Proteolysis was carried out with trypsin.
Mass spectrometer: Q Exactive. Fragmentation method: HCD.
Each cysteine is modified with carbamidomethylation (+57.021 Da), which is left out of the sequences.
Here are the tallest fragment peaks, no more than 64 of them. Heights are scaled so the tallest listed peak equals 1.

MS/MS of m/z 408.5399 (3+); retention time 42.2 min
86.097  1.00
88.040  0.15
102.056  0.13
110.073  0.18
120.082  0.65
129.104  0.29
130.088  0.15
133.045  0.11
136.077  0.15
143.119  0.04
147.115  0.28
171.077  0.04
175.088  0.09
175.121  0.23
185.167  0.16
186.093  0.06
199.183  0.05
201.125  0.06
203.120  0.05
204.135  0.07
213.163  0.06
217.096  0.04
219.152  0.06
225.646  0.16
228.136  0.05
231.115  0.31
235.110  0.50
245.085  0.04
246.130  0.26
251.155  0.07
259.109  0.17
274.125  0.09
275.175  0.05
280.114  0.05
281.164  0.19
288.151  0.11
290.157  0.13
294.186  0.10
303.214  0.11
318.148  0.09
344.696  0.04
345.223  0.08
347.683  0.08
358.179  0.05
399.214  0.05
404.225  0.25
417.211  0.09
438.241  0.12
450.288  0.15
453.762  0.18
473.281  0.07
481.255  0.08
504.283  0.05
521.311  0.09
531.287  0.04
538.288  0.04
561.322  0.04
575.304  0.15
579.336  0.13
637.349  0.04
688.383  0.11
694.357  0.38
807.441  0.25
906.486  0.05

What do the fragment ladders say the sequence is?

Since the precursor at m/z 408.5399 has charge 3+, its neutral mass is 1222.598 Da.

Starting from water plus a proton (19.018), the y series reads from the C-terminus:
y1 147.115: +128.097 = K
y2 204.135: +57.020 = G
y3 275.175: +71.040 = A
y4 438.241: +163.066 = Y
y5 575.304: +137.063 = H
y6 688.383: +113.079 = L/I
MH+ minus the last y ion: 535.22 = a gap, left open

These steps get as far as [gap 535.22]LHYAGK, leaving the gaps open. Any L could be I.

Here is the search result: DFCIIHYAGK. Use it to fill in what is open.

DFC[Carbamidomethyl]I weighs 535.210, for the gap of 535.22.
The peptide's calculated mass is 1222.580 Da.

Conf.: 0.99
Assigned peaks: 86.097 [L/I immonium], 88.040 [a1], 110.073 [H immonium], 120.082 [F immonium], 129.104 [y1-H2O], 130.088 [y1-NH3], 133.045 [C(cam) immonium], 136.077 [Y immonium], 147.115 [y1], 204.135 [y2], 235.110 [a2], 246.130 [int. CI-CO], 251.155 [int. IH], 274.125 [int. CI], 275.175 [y3], 288.151 [y5²⁺], 344.696 [y6²⁺], 438.241 [y4], 481.255 [y8²⁺], 575.304 [y5], 688.383 [y6]